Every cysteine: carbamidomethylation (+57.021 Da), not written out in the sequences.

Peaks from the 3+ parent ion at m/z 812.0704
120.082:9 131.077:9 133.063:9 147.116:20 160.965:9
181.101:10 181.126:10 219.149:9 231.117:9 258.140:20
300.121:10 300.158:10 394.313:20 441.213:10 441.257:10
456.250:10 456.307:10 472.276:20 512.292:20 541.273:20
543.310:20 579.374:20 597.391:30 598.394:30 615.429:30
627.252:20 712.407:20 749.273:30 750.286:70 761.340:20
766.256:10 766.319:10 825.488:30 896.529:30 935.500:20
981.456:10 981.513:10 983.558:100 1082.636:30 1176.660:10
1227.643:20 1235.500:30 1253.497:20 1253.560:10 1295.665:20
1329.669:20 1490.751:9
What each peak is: 147.116 [y1 +K] | 441.257 [y3 +FF] | 512.292 [y4 +A] | 712.407 [y6 +SL] | 825.488 [y7 +L] | 896.529 [y8 +A] | 983.558 [y9 +S] | 1082.636 [y10 +V] | 1253.497 [b12] | 1235.500 [b12-H2O] | 219.149 [a2] | 120.082 [F immonium]
Assignment: FVTGNQSADMDSVVSALSLAFFK, probable, 90%
Elemental formula: C109H168N26O35S
Calculated mass: 2433.1886 Da
Share of listed intensity explained: 35%
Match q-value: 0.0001
Residues the ladder does not order: F1-S12, S18-L19

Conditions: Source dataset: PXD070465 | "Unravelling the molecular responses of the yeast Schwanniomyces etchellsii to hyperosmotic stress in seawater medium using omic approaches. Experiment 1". Proteolysis was carried out with trypsin. Spectra were acquired on TripleTOF 6600+.